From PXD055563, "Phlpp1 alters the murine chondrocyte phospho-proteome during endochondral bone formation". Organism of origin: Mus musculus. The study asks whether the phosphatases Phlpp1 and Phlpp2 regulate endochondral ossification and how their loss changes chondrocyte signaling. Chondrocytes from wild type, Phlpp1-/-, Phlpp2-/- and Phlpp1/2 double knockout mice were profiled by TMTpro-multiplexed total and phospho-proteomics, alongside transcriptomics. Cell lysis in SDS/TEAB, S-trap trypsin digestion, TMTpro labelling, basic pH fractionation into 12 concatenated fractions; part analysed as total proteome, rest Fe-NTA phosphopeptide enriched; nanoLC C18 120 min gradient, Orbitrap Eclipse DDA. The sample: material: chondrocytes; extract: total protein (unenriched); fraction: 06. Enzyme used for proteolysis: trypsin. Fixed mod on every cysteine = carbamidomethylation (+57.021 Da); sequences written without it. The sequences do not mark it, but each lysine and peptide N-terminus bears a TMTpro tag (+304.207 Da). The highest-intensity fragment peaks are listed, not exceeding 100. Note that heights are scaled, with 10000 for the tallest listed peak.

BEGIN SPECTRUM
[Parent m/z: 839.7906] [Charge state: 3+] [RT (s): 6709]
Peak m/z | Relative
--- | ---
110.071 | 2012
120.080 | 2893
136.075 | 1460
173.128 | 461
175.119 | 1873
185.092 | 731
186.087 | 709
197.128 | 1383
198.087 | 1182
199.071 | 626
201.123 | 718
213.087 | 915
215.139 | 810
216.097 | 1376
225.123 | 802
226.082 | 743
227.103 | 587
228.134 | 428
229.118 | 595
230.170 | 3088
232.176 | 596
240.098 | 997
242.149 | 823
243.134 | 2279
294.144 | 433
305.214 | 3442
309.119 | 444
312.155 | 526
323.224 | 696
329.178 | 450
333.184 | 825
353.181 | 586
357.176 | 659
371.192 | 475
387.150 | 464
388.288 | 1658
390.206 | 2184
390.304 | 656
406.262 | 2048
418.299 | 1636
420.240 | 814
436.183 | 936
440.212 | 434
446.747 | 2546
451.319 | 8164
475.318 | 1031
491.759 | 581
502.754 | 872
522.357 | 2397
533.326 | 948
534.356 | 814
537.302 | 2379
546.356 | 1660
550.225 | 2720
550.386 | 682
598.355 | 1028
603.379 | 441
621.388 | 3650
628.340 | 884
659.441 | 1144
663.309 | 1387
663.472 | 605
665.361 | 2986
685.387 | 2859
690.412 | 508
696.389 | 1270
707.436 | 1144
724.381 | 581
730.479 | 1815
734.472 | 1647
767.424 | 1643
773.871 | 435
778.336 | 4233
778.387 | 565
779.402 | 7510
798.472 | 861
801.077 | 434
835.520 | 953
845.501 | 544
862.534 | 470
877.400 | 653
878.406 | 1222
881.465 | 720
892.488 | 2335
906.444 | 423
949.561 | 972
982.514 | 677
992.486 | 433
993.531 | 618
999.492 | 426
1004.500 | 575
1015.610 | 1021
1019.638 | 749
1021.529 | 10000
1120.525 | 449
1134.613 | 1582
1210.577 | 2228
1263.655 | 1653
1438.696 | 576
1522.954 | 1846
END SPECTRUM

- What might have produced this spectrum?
  1. TMQNLEIELQSQLSM(ox)K: 99%

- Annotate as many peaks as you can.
  1021.529 b6, 451.319 y1, 779.402 b4, 621.388 y3-CH4SO, 305.214 intact tag, 665.361 b3, 685.387 y3, 537.302 b2, 892.488 b5, 406.262 b1, 1263.655 b8, 734.472 y4-CH4SO, 1134.613 b7, 598.355 y2, 949.561 y6-CH4SO, 798.472 y4, 534.356 y2-CH4SO, 982.514 y14-NH3++, 357.176 int. NLE, 993.531 a6, 353.181 int. ELQ-H2O, 1004.500 b6-NH3, 371.192 int. ELQ, 862.534 y5-CH4SO
Probably co-isolated: DLYANTVLSGGTTMYPGIADR, 3+, precursor 840.43. Ions: 175.119 y1, 533.326 b2, 628.340 y6, 696.389 b3, 767.424 b4, 881.465 b5, 1438.696 y14